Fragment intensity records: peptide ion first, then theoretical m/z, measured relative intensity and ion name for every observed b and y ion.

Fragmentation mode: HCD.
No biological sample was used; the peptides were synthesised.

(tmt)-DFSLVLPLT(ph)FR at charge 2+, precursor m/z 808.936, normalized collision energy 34
175.119 37 y1
322.187 75 y2
345.197 50 b1
492.266 19 b2
579.298 29 b3
692.382 54 b4
713.338 5 y5
791.450 100 b5
826.422 3 y6
904.534 93 b6
1001.587 3 b7
1114.671 4 b8
1272.675 1 y10

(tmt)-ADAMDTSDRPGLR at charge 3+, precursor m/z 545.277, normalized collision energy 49
175.119 60 y1
221.642 6 y4++
288.203 4 y2
299.693 30 y5++
301.207 15 b1
345.224 10 y3
357.206 2 y6++
400.722 3 y7++
416.234 100 b2
442.277 65 y4
451.246 16 y8++
487.271 60 b3
598.378 2 y5
609.798 3 y11++
618.312 13 b4
733.339 19 b5
1036.445 1 b8

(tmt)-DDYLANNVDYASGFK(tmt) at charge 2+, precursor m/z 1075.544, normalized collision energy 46
345.197 24 b1
376.276 14 y1
460.224 100 b2
523.344 4 y2
580.366 6 y3
623.287 27 b3
667.398 5 y4
736.371 13 b4
738.435 3 y5
807.409 6 b5
901.498 2 y6
921.452 3 b6
1035.495 2 b7